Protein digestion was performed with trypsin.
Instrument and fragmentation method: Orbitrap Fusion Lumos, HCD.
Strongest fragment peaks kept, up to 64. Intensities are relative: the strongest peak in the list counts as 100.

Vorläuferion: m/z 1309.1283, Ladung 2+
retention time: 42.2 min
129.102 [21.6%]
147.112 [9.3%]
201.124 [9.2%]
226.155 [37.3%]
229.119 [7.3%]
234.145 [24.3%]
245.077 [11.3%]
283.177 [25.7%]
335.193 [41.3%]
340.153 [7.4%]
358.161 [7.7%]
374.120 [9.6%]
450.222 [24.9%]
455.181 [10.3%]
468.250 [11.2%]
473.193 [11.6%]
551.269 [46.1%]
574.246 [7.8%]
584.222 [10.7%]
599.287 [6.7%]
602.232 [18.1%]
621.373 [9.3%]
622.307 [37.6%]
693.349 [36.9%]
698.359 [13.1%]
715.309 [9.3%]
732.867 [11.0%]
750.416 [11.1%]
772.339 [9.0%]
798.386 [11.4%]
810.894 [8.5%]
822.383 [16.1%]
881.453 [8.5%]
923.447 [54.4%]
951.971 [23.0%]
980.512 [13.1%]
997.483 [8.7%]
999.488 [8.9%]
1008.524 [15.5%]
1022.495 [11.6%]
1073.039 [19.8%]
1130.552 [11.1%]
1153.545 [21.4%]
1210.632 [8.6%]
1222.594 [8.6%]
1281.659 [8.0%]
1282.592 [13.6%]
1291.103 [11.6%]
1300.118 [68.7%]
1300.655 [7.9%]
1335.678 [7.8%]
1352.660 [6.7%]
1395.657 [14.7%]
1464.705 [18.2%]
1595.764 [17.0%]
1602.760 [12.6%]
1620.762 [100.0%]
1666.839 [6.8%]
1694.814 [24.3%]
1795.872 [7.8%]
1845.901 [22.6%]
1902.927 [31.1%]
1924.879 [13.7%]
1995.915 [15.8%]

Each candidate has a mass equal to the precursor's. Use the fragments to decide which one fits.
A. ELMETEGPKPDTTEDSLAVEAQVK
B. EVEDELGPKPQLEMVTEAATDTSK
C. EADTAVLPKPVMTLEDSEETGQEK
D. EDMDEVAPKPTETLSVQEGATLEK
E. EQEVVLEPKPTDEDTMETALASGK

Which one? B, EVEDELGPKPQLEMVTEAATDTSK.

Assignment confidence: confident, 99%
Ion assignments: 129.10 y1-H2O+, 147.11 y1+, 201.12 a2+, 226.16 PK internal, 229.12 b2+, 234.15 y2+, 245.08 ED internal, 283.18 GPK internal, 335.19 y3+, 340.15 b3-H2O+, 358.16 b3+, 374.12 EDE internal, 450.22 y4+, 455.18 b4-H2O+, 473.19 b4+, 551.27 y5+, 584.22 b5-H2O+, 599.29 PQLEM internal, 602.23 b5+, 622.31 y6+, 693.35 y7+, 698.36 PQLEMV internal, 715.31 b6+, 732.87 b13++, 772.34 b7+, 798.39 b14++, 810.89 y15++, 822.38 y8+, 923.45 y9+, 951.97 y18++, 997.48 b9+, 1008.52 y19++, 1022.50 y10+, 1073.04 y20++, 1130.55 y21++, 1153.55 y11+, 1222.59 b11+, 1282.59 y12+, 1300.12 precursor-H2O++, 1335.68 b12+, 1395.66 y13+, 1464.71 b13+, 1595.76 b14+, 1602.76 y15-H2O+, 1620.76 y15+, 1666.84 a15+, 1694.81 b15+, 1795.87 b16+, 1845.90 y17+, 1902.93 y18+